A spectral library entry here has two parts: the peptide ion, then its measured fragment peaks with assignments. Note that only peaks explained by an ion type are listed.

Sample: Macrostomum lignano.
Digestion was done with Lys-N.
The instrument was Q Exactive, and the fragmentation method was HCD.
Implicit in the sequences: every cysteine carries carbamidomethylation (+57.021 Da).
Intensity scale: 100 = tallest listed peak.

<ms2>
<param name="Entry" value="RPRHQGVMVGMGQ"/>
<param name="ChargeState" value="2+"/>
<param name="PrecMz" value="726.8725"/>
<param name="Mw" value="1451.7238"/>
<productMz>101.072 104.054 110.072 112.088 129.066 130.050 147.077 187.072 204.098 254.162 335.138 392.160 407.726 410.264 473.247 481.759 491.230 522.781 531.294 551.292 559.804 616.809 625.327 645.323 653.843 717.866 718.360 814.447 945.484 1043.474 1044.565 1101.579 1199.576 1296.624</productMz>
<i>6 5 24 7 4 9 17 11 22 17 4 6 12 6 13 12 5 5 9 20 12 5 9 6 15 33 100 4 5 6 5 4 6 5</i>
<label>"Q immonium" "M immonium" "H immonium" "R-NH3 immonium" "y1-H2O" "y1-NH3" "y1" "y2-NH3" "y2" "b2" "y3" "y4" "b7-NH3^2" "b3" "b8-NH3^2" "b8^2" "y5" "b9-NH3^2" "b9^2" "b10-NH3^2" "b10^2" "b11-NH3^2" "b11^2" "b12-NH3^2" "b12^2" "prec-H2O^2" "prec-NH3^2" "b7-NH3" "b8-NH3" "y10" "b9-NH3" "b10-NH3" "y11" "y12"</label>
</ms2>
Assignment confidence: very high

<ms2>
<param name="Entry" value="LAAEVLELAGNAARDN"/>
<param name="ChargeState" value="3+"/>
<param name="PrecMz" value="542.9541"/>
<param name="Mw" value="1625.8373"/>
<productMz>102.056 129.066 133.061 143.082 157.134 172.072 185.129 185.165 201.087 213.160 215.140 229.119 243.109 243.134 256.166 272.124 300.156 314.147 314.172 342.203 356.218 367.198 371.193 385.208 387.163 404.190 413.241 427.256 456.282 458.200 475.227 484.277 529.237 546.264 597.361 643.280 660.307 698.411 700.302 717.328 726.404 771.339 788.365 884.423 901.449 1030.493</productMz>
<i>22 7 6 9 42 13 39 6 24 10 9 7 15 23 12 17 24 6 9 13 10 7 21 24 11 20 9 6 11 17 59 37 12 42 19 14 30 6 53 100 32 29 49 7 16 10</i>
<label>"E immonium" "internal-AG" "y1" "internal-AA" "a2" "internal-GN" "b2" "internal-VL-CO" "internal-AE" "internal-VL" "internal-LE-CO" "internal-EV" "internal-AGN" "internal-LE" "b3" "internal-AAE" "internal-AEV" "internal-AGNA" "internal-ELA" "internal-EVL" "internal-LEL" "b4-H2O" "internal-AAEV" "b4" "y3-NH3" "y3" "internal-AEVL" "internal-LELA" "a5" "y4-NH3" "y4" "b5" "y5-NH3" "y5" "b6" "y6-NH3" "y6" "a7" "y7-NH3" "y7" "b7" "y8-NH3" "y8" "y9-NH3" "y9" "y10"</label>
</ms2>
Assignment confidence: very high

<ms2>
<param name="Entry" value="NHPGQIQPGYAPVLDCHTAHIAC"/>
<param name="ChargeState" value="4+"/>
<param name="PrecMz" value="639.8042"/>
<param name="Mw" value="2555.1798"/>
<productMz>101.072 110.072 127.087 133.043 136.076 155.082 169.134 179.049 193.098 197.129 221.093 235.083 242.150 250.086 252.109 267.625 283.141 318.145 324.167 389.182 396.224 406.184 425.241 500.230 506.247 517.211 524.285 534.243 619.333 630.300 647.327 697.323 775.385 891.410 969.403 1084.428 1197.513 1393.638</productMz>
<i>35 31 6 5 47 36 17 29 8 16 6 13 10 19 45 10 23 56 7 32 10 7 6 7 7 7 8 100 9 5 40 17 19 9 6 7 6 17</i>
<label>"Q immonium" "H immonium" "internal-PG-CO" "C(cam) immonium" "Y immonium" "internal-PG" "internal-PV-CO" "y1" "internal-GY-CO" "internal-PV" "internal-GY" "b2-NH3" "internal-QI" "y2" "b2" "b5^2" "internal-PGQ" "internal-PGY" "b6^2" "internal-PGYA" "internal-PGQI" "b4" "internal-PVLD" "y4" "a5" "b5-NH3" "internal-PGQIQ" "b5" "a6" "b6-NH3" "b6" "y12^2" "b7" "y16^2" "y8" "y9" "y10" "y12"</label>
</ms2>
Assignment confidence: very high